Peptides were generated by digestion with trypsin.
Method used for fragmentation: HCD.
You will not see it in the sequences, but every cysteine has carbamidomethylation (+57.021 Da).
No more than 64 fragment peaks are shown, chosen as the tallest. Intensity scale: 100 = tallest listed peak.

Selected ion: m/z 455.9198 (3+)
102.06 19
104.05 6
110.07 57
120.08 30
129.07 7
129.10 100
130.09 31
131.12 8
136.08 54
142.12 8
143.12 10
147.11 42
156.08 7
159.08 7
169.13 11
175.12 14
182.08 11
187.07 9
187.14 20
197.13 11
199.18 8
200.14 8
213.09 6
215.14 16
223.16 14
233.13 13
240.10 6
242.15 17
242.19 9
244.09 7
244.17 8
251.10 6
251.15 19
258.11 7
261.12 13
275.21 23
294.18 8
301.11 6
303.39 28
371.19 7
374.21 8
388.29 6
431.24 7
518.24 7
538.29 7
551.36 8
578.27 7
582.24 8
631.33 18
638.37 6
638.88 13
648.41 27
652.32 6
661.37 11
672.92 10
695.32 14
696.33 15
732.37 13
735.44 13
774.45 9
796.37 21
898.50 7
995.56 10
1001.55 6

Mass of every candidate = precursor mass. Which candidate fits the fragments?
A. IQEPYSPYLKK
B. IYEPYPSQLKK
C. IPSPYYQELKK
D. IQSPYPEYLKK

A.

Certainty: very high
Ions assigned: 102.06 -> immonium E, 129.10 -> y1-H2O, 130.09 -> y1-NH3, 136.08 -> immonium Y, 147.11 -> y1, 242.15 -> b2, 275.21 -> y2, 371.19 -> b3, 374.21 -> int PYL, 388.29 -> y3, 551.36 -> y4, 648.41 -> y5, 735.44 -> y6, 898.50 -> y7, 995.56 -> y8